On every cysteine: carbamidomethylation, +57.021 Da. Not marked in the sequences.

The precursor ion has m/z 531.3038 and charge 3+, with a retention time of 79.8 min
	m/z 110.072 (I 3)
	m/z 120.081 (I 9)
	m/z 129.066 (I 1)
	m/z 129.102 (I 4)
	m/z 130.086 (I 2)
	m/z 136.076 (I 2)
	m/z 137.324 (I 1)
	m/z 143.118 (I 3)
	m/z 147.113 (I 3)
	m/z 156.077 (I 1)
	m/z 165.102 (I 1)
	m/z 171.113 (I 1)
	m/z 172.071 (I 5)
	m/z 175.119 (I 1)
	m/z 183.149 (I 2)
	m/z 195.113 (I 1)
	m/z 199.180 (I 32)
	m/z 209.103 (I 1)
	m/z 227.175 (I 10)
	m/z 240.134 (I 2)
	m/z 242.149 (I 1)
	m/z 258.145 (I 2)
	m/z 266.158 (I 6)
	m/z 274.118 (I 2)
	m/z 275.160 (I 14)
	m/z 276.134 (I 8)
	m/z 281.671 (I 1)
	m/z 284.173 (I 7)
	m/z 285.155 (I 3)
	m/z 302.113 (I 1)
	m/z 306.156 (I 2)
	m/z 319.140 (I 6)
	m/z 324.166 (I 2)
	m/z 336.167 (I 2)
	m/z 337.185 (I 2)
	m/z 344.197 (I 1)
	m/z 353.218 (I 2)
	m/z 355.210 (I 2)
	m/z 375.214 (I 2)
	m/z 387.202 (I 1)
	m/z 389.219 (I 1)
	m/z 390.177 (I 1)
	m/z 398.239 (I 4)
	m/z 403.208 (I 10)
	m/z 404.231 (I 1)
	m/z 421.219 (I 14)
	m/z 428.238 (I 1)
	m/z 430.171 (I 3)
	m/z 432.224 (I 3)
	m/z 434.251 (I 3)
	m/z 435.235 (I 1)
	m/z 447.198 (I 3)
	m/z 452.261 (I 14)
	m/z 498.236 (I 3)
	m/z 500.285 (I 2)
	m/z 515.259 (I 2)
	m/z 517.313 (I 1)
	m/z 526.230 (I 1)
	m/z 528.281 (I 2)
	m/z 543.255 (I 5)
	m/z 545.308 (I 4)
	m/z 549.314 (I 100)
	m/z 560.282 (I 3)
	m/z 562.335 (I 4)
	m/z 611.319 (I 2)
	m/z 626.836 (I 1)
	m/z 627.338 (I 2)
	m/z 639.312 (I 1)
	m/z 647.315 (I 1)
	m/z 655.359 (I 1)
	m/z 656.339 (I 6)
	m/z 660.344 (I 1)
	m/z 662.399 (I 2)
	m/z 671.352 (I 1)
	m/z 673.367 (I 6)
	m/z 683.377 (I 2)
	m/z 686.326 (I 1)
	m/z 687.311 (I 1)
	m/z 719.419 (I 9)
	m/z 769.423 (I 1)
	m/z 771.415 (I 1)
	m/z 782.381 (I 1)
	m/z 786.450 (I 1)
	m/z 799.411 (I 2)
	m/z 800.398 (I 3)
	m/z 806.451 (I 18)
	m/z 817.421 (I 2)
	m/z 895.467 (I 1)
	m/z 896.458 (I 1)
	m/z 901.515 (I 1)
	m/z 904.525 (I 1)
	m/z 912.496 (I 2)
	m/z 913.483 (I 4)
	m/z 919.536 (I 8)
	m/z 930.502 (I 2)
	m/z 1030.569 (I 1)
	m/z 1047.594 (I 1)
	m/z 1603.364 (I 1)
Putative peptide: LLGNFQLSGIPPAHK
Est. probability: 99%
Chemical formula: C74H118N20O19
Monoisotopic mass: 1590.8882 Da
Error: +0.9 ppm
Explained intensity: 77%
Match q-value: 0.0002
Taxon: Phaffia rhodozyma
Residues the ladder does not order: G3-N4
Annotated peaks: {"110.072": "immonium H", "120.081": "immonium F", "129.102": "y_1-H2O", "130.086": "y_1-NH3", "143.118": "LG-CO internal", "147.113": "y_1", "171.113": "LG internal", "172.071": "GN internal", "195.113": "PP internal", "199.180": "a_2", "209.103": "AH internal", "227.175": "b_2", "240.134": "LSG-H2O internal", "242.149": "QL internal", "258.145": "LSG internal", "275.160": "y_5++", "276.134": "FQ internal", "284.173": "y_2", "285.155": "LGN internal", "306.156": "PAH internal", "319.140": "GNF internal", "355.210": "y_3", "389.219": "FQL internal", "390.177": "NFQ internal", "398.239": "b_4", "403.208": "PPAH internal", "432.224": "LGNF internal", "434.251": "y_4-H2O", "435.235": "y_4-NH3", "447.198": "GNFQ internal", "452.261": "y_4", "517.313": "a_5", "528.281": "b_5-NH3", "545.308": "b_5", "549.314": "y_5", "655.359": "b_6-H2O", "656.339": "b_6-NH3", "662.399": "y_6", "673.367": "b_6", "719.419": "y_7", "769.423": "b_7-NH3", "786.450": "b_7", "806.451": "y_8", "912.496": "b_9-H2O", "913.483": "b_9-NH3", "919.536": "y_9", "930.502": "b_9", "1030.569": "y_10-NH3", "1047.594": "y_10"}

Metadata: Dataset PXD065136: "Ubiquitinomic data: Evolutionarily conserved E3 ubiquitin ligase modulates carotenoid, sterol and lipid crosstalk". The biological source of the sample is Phaffia rhodozyma. Sample details: strain: CBS 6938; material: cells; time: 12 h culture; extract: K-ε-GG ubiquitin remnant peptide enrichment. Protease for the digest: trypsin. Mass spectrometer: Q Exactive HF-X. Fragmentation method: HCD.